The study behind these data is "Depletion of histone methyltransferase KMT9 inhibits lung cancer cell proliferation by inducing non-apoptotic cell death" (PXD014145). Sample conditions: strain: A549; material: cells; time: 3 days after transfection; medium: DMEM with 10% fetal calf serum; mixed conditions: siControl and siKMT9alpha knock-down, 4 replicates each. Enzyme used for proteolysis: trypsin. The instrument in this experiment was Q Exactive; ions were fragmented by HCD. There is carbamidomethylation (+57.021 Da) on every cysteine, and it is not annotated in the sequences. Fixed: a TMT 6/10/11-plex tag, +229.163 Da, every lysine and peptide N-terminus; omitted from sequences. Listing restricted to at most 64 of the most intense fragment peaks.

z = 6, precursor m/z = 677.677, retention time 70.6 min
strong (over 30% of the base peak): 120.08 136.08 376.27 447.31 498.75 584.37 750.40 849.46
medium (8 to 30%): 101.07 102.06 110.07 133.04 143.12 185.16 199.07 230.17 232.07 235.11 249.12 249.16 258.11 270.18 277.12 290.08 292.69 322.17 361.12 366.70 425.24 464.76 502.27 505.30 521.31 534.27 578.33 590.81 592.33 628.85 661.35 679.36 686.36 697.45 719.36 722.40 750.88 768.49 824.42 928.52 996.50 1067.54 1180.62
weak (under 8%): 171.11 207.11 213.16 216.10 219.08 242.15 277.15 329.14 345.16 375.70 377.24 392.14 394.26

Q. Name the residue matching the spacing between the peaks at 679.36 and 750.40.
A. Gap: 71.04 | Match: alanine (A) | Residue mass: 71.04

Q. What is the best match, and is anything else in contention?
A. FQSSAVM[Oxidation]ALQEACEAYLVGLFEDTNLCAIHAK
Certainty: 99%
Lower-ranked matches: -

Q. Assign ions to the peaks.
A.
- 376.27: y1
- 447.31: y2
- 584.37: y3
- 292.69: y3²⁺
- 697.45: y4
- 768.49: y5
- 928.52: y6
- 464.76: y6²⁺
- 521.31: y7²⁺
- 578.33: y8²⁺
- 628.85: y9²⁺
- 686.36: y10²⁺
- 750.88: y11²⁺
- 824.42: y12²⁺
- 377.24: b1
- 505.30: b2
- 592.33: b3
- 679.36: b4
- 750.40: b5
- 849.46: b6
- 996.50: b7
- 1067.54: b8
- 1180.62: b9
- 661.35: b4-H2O
- 722.40: a5
- 143.12: int(AV-CO)
- 171.11: int(AV)
- 185.16: int(LV-CO)
- 207.11: int(AY-CO)
- 213.16: int(LV)
- 216.10: int(QS)
- 219.08: int(M[Oxidation]A)
- 232.07: int(AC)
- 235.11: int(AY)
- 242.15: int(LQ)
- 249.12: int(FE-CO)
- 249.16: int(YL-CO)
- 258.11: int(QE)
- 270.18: int(LVG)
- 277.12: int(FE)
- 277.15: int(YL)
- 290.08: int(CE)
- 329.14: int(QEA)
- 345.16: int(LCA)
- 361.12: int(EAC)
- 392.14: int(FED)
- 101.07: imm. Q
- 102.06: imm. E
- 110.07: imm. H
- 120.08: imm. F
- 133.04: imm. C(cam)
- 136.08: imm. Y
- 230.17: tag ion